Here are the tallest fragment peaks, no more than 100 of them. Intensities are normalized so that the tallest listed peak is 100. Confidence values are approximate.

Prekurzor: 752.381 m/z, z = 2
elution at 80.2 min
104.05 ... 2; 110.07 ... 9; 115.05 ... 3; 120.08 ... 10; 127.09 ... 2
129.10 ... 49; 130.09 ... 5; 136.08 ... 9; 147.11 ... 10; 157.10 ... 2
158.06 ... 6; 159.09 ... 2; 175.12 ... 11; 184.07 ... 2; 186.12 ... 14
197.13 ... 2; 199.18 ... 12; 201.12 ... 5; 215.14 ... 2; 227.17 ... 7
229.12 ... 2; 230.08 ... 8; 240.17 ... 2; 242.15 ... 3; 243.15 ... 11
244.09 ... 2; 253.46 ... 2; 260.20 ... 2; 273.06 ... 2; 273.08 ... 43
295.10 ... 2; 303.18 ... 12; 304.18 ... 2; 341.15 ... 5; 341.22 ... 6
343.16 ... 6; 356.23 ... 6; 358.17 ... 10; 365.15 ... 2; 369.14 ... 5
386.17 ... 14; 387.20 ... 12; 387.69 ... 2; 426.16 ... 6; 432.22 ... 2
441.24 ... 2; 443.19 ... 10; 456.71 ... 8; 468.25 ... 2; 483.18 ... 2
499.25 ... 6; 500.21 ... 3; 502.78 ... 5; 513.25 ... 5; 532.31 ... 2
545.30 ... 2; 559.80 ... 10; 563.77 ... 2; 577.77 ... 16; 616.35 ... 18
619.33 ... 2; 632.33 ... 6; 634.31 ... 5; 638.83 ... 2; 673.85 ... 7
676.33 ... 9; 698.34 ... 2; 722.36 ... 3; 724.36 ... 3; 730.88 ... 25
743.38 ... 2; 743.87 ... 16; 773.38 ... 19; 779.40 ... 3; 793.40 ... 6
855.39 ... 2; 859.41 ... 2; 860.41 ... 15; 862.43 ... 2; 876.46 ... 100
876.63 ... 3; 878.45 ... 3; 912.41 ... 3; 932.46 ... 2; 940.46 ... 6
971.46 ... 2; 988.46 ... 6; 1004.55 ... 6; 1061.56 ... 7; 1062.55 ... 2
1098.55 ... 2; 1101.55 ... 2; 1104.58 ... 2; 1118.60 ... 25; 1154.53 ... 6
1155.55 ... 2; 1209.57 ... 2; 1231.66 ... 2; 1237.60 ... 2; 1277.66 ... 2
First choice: [Carbamyl]-NDLGGKPFSLEGAR 75%
Fragment assignments: y8 = 876.46; b2 = 273.08; y11 = 1118.60; y12++ = 616.35; precursor-NH3++ = 743.87; b3 = 386.17; int. GK = 186.12; y3 = 303.18; y1 = 175.12; imm. F = 120.08; b4 = 443.19; y11++ = 559.80; a3 = 358.17; y13++ = 673.85; y10 = 1061.56; y6 = 632.33; y9 = 1004.55; int. DLGG = 343.16; b1 = 158.06; int. LGGK = 356.23; b4-NH3 = 426.16; y9++ = 502.78; b3-NH3 = 369.14; int. SL = 201.12; b5 = 500.21; y7 = 779.40; int. GG = 115.05; y11-NH3 = 1101.55; y5 = 545.30; y12 = 1231.66; precursor-H2O++ = 743.38; b5-NH3 = 483.18; int. DL = 229.12; y4 = 432.22; b8-NH3 = 855.39

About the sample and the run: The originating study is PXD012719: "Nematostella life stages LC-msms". The analysed material came from Nematostella vectensis. The proteins were cleaved with trypsin. Fragmentation by HCD; spectra measured on Q Exactive.